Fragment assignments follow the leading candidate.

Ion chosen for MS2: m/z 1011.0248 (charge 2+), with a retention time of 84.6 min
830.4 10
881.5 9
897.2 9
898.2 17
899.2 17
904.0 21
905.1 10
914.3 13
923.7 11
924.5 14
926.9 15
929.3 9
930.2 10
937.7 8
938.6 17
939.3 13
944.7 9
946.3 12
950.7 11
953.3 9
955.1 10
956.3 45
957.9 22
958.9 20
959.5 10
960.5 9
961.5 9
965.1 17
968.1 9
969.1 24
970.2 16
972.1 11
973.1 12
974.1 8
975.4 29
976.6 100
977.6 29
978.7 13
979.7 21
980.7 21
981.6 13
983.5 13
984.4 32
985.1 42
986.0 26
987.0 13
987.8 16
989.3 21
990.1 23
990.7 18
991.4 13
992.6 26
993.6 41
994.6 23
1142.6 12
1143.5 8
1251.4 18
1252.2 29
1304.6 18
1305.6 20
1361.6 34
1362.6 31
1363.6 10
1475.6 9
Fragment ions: no assignments
Candidates, best first: no reliable match
Neutral mass: 2020.035 Da

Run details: Digestion: trypsin. Fragmentation mode: CID. Expect fragment mass errors of up to 0.5 m/z.